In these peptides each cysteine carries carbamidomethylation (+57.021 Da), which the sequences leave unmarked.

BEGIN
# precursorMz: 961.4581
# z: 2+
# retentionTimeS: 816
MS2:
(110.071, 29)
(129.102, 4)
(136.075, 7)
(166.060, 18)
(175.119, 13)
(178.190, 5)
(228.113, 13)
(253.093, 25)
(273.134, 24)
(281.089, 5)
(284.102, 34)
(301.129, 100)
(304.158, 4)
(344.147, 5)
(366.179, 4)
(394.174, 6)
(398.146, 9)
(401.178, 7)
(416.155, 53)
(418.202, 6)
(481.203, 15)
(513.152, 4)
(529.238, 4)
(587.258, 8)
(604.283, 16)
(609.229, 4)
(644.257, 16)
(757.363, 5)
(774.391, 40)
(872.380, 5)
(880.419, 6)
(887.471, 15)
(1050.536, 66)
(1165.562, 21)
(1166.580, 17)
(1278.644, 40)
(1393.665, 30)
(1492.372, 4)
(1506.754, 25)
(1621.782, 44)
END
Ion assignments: y1 (175.12); y2 (304.16); y3 (418.20); y4 (604.28); y6 (774.39); y7 (887.47); y8 (1050.54); y9 (1165.56); y10 (1278.64); y11 (1393.67); y12 (1506.75); y13 (1621.78); b2 (301.13); b3 (416.16); b4 (529.24); b7 (872.38); y3-NH3 (401.18); y4-NH3 (587.26); b3-H2O (398.15); a2 (273.13); internal HD (253.09); internal DLD (344.15); internal HDL (366.18); internal HDLD (481.20); immonium H (110.07); immonium Y (136.08)
Peptide: YHDLDIDYIGIWNER
Confidence in the match: 99%
Modified residues: none
Elemental formula: C88H124N22O27
Theoretical neutral mass: 1920.9006 Da
Intensity explained: 81%
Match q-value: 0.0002
Observed mass: 1920.902 Da

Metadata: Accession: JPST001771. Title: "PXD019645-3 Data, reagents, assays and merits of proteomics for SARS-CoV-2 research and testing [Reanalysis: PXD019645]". enzyme=trypsin. Source instrument: Orbitrap Fusion Lumos.